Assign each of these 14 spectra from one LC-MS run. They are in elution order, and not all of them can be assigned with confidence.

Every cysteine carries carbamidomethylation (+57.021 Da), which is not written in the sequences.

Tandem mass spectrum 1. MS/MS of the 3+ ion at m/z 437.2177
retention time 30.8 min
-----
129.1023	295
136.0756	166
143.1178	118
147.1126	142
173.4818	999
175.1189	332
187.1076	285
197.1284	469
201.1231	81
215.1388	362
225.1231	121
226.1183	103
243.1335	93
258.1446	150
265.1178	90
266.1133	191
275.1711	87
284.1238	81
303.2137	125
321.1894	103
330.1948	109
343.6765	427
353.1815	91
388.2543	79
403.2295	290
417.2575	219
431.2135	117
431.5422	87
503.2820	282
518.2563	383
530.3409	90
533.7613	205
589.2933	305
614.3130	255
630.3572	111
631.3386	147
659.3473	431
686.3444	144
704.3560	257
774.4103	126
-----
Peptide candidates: no peptide assigned

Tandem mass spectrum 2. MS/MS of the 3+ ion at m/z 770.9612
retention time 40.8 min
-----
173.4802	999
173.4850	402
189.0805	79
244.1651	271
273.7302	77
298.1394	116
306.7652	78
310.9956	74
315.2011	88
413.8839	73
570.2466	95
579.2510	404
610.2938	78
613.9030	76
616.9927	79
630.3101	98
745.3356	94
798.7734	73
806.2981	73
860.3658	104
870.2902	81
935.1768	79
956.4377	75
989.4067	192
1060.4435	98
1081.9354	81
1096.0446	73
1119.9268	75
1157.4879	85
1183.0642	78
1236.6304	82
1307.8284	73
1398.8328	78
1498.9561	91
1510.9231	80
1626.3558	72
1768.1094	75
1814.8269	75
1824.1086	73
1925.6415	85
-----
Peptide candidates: unidentified

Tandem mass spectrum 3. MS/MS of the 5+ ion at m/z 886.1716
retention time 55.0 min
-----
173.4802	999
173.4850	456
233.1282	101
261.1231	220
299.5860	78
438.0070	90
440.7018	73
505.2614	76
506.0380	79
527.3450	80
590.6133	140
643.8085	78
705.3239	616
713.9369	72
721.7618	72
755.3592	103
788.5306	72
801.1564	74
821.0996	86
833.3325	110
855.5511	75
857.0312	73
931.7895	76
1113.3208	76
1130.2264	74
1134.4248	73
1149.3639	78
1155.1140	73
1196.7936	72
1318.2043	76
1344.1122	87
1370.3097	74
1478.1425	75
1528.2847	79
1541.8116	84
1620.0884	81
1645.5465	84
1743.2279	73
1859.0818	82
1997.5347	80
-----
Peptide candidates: unassigned

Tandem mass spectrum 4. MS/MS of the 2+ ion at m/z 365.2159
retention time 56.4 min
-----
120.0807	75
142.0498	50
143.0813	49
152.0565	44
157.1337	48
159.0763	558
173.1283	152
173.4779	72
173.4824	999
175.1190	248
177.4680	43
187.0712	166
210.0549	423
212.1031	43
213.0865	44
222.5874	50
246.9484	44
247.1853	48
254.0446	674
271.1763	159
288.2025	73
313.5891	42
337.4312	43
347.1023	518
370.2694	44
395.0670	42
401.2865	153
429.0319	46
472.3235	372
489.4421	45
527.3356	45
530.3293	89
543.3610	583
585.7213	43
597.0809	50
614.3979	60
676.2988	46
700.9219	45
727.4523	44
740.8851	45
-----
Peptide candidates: {"DAAALLR": 0.50, "DAAALIR": 0.50}
The sequence fits with Ile and with Leu.
Fragment matches (best match): 175.1190 (y1 +R), 288.2025 (y2 +L), 401.2865 (y3 +L), 472.3235 (y4 +A), 543.3610 (y5 +A), 614.3979 (y6 +A), 187.0712 (b2 +DA), 271.1763 (y2-NH3), 159.0763 (a2)

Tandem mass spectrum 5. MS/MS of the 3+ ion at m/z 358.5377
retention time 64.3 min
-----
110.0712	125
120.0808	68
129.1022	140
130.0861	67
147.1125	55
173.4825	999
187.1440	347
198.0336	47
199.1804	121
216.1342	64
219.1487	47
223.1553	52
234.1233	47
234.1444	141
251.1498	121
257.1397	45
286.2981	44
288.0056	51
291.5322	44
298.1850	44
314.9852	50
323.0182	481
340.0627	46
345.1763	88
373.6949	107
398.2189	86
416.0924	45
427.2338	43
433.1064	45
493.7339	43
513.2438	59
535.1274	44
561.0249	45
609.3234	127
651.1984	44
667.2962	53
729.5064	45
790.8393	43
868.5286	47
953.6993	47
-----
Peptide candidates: {"TILHFVESK": 0.90}
Fragment matches: 147.1125 (y1 +K), 234.1444 (y2 +S), 609.3234 (y5 +FVE), 373.6949 (y6++ +H), 129.1022 (y1-H2O), 130.0861 (y1-NH3), 216.1342 (y2-H2O), 345.1763 (y3-H2O), 187.1440 (a2), 398.2189 (internal-LHF), 513.2438 (internal-HFVE), 110.0712 (imm(H)), 120.0808 (imm(F))

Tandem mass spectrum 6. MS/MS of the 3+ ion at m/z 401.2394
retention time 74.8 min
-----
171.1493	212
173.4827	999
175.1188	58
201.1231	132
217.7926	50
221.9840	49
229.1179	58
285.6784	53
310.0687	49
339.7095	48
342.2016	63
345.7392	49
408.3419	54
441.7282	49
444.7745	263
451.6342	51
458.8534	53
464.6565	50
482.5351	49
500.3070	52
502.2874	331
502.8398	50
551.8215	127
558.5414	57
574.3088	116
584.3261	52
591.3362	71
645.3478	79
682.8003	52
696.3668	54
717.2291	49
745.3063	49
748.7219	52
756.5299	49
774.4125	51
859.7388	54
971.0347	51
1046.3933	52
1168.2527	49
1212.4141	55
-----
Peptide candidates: not identified

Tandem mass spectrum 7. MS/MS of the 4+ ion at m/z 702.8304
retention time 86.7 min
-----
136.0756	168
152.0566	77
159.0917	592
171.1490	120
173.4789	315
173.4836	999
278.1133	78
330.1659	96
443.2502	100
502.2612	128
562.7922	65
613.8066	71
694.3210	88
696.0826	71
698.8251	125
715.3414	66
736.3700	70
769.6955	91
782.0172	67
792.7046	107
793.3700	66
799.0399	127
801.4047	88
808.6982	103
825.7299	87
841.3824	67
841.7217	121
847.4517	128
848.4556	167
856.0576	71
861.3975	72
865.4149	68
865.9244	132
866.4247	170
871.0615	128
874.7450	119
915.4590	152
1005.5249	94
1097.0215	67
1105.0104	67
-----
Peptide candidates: unknown

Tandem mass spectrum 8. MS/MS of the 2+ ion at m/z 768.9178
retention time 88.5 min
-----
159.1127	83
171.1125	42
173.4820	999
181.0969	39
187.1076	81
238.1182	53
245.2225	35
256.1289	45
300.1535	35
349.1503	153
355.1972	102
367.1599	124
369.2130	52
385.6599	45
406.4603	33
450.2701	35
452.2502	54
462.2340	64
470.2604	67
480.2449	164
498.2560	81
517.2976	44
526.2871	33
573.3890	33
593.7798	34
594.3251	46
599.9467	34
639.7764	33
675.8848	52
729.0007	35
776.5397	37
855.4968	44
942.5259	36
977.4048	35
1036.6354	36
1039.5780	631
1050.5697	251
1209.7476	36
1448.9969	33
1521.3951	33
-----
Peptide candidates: not identified

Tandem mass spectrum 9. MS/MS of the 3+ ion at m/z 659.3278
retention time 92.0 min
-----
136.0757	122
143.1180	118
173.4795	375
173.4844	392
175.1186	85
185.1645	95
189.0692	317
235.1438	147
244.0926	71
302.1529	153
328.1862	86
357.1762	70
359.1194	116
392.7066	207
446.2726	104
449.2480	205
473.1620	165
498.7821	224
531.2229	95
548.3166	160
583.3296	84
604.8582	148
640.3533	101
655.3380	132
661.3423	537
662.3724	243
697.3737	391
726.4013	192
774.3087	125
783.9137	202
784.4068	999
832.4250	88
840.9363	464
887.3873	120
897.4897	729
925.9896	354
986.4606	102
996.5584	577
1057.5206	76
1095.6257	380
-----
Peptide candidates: unknown

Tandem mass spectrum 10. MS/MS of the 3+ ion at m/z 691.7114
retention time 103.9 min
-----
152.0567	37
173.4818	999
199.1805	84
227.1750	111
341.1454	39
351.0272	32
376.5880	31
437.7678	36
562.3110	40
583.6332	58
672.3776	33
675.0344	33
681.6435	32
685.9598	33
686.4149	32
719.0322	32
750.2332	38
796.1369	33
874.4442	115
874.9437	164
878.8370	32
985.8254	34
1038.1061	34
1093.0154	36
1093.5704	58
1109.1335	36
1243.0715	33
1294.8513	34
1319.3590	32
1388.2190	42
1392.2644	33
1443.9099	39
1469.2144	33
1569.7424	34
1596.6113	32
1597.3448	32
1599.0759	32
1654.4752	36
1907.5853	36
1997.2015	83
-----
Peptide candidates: {"LLVPDQWKPNPYFSQLK": 0.60}
Fragment matches: 1093.5704 (y9), 874.4442 (y14++), 227.1750 (b2 +LL), 199.1805 (a2), 874.9437 (y14++ iso1)

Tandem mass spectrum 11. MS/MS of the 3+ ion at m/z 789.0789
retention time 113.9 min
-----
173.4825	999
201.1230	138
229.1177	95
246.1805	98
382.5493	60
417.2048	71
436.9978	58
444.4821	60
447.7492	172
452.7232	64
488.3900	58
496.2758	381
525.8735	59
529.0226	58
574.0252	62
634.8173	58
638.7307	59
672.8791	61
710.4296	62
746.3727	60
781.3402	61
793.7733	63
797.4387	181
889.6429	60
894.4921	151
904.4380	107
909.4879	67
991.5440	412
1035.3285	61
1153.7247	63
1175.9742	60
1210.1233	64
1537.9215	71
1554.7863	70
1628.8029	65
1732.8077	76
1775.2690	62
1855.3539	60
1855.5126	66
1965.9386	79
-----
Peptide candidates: not identified

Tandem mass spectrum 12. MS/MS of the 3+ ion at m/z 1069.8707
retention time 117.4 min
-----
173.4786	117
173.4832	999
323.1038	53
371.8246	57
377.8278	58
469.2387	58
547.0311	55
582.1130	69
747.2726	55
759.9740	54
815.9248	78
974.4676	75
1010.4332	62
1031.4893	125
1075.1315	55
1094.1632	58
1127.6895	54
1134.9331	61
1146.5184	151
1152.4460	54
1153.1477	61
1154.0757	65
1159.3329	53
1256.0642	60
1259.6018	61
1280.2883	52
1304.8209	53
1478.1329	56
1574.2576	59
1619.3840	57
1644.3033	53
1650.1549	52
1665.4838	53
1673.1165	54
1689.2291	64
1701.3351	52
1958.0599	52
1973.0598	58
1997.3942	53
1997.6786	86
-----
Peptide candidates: {"QPAAQAIDGLSPVLESAATQLDGPWQTAESR": 0.60}
Fragment matches: 974.4676 (y8), 1031.4893 (y9 +G), 1146.5184 (y10 +D), 1259.6018 (y11 +L)

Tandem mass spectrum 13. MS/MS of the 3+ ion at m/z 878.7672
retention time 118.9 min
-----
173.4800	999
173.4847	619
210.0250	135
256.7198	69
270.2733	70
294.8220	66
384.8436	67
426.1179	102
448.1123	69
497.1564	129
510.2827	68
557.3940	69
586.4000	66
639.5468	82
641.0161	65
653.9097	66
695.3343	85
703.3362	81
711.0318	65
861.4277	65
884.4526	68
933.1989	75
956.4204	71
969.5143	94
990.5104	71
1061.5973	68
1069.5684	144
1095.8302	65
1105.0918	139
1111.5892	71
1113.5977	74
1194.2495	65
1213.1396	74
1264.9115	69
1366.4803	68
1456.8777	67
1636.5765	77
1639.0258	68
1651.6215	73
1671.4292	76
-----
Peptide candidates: none found

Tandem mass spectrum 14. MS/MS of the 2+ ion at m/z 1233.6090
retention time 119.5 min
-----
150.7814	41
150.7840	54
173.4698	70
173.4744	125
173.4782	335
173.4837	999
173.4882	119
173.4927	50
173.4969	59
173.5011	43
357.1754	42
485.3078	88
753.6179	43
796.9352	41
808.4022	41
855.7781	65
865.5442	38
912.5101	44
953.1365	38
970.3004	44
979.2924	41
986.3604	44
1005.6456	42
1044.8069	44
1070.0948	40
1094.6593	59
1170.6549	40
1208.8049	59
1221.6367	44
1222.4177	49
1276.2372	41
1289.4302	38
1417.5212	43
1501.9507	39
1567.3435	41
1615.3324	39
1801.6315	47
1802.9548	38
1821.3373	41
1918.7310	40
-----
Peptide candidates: not identified

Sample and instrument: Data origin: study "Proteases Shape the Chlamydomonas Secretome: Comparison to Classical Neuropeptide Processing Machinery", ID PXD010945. In terms of species, the sample is from Chlamydomonas reinhardtii. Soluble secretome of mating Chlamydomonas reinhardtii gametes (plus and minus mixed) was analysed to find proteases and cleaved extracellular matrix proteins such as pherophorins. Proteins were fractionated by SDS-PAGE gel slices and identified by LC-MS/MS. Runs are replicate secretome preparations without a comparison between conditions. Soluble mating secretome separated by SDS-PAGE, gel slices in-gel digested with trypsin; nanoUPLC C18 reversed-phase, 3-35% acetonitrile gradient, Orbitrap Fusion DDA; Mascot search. The sample: material: soluble secretome of mating gametes; extract: SDS-PAGE gel slice, tryptic digest. Protein digestion was performed with trypsin. Precursors were fragmented using HCD; instrument: Orbitrap Fusion.